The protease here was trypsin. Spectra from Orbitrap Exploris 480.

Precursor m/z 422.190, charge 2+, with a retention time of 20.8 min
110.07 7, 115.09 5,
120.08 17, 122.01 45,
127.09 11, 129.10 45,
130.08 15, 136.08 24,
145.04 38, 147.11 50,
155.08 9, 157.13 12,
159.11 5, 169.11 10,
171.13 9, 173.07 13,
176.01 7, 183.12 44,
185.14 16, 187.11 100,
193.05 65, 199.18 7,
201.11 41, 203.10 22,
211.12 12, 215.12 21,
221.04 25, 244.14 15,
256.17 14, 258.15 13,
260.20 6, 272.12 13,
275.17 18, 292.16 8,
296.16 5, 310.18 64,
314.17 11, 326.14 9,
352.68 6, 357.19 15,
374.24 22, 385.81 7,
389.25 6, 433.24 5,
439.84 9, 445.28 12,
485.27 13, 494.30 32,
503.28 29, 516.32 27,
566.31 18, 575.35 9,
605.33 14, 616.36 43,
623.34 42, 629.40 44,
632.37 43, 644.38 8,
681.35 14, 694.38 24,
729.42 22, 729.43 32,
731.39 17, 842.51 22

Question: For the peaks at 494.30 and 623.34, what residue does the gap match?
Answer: Observed difference: 129.04. Matching residue: glutamate (E). Residue mass: 129.04.

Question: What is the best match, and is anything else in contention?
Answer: C[Methylthio]AEAIYK 98%

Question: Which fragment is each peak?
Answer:
| m/z | ion |
|---|---|
| 122.01 | a1 |
| 129.10 | y1-H2O |
| 136.08 | Imm-Y |
| 147.11 | y1 |
| 193.05 | a2 |
| 221.04 | b2 |
| 272.12 | int. AEA |
| 292.16 | y2-H2O |
| 296.16 | int. EAI-H2O |
| 310.18 | y2 |
| 314.17 | int. EAI |
| 494.30 | y4 |
| 605.33 | y5-H2O |
| 623.34 | y5 |
| 694.38 | y6 |